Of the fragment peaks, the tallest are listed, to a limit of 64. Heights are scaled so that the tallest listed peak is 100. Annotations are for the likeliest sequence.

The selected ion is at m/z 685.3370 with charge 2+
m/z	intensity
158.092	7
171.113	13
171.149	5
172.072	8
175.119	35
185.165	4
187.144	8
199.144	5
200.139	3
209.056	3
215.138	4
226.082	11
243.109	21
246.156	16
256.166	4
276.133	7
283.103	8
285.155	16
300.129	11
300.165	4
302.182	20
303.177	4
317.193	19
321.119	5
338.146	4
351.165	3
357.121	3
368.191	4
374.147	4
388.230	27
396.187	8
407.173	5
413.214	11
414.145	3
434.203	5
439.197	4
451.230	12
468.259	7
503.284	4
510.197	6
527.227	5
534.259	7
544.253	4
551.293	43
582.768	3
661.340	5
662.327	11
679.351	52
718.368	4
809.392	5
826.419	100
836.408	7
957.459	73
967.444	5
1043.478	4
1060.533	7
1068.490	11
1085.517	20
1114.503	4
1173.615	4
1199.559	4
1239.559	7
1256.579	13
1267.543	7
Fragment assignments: 175.119: y(1), 246.156: y(2), 317.193: y(3), 388.230: y(4), 551.293: y(5), 679.351: y(6), 826.419: y(7), 957.459: y(8), 1085.517: y(9), 1199.559: y(10), 1256.579: y(11), 171.113: b(2), 285.155: b(3), 413.214: b(4), 544.253: b(5), 158.092: y(1)-17, 300.165: y(3)-17, 662.327: y(6)-17, 809.392: y(7)-17, 1068.490: y(9)-17, 1239.559: y(11)-17, 396.187: b(4)-17, 527.227: b(5)-17, 172.072: int. GN, 243.109: int. NQ, 276.133: int. FQ, 300.129: int. GNQ, 374.147: int. NQM, 407.173: int. QMF, 434.203: int. QYAA, 439.197: int. FQY
Possible peptides:
* LGNQMFQYAAAR - almost certain, 99%
PTMs: none | Formula: C60H92N18O17S | Monoisotopic mass: 1368.6609 Da | Precursor error: -1.0 ppm | Matched intensity: 75% | Bonds covered: 11 of 11 | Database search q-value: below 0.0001 | Taxon: Ruegeria pomeroyi | Stretches of unproven order: none

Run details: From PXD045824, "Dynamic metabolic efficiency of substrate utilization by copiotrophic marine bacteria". Species listed for the study: Alteromonas macleodii and Ruegeria pomeroyi DSS-3. The sample: strain: DSS-3; material: cells; medium: acetate. The protease used was trypsin. Measured on Orbitrap Fusion.